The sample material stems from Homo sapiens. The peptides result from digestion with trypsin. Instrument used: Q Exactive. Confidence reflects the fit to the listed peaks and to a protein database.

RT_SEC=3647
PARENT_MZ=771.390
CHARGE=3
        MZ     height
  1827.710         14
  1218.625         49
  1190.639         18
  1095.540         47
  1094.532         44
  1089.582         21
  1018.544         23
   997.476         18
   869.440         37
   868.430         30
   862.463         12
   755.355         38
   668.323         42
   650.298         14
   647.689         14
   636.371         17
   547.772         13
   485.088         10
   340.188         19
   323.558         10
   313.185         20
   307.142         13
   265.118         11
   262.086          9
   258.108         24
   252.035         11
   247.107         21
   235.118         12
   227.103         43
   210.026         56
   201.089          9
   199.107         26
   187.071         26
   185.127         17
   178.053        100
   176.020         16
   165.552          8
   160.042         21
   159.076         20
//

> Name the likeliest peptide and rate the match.
GEAVLR[Label:13C(6)15N(4)]PGLDAEPELSPEEQR[Label:13C(6)15N(4)]
Estimated confidence: 99%

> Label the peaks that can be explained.
159.076,a2
185.127,y1
187.071,b2
199.107,internal-EP-CO
227.103,internal-EP
258.108,b3
313.185,y2
340.188,internal-PEL
547.772,y9++
636.371,b6
668.323,y5
755.355,y6
868.430,y7
997.476,y8
1018.544,b10
1089.582,b11
1094.532,y9
1095.540,y9 iso1
1190.639,a12
1218.625,b12

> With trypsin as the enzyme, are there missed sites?
The peptide contains none.

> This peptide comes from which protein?
Protein cholesin (CHLSN, Q9BRJ6), residues 44 to 64.

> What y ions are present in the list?
y1, y2, y5, y6, y7, y8 and y9.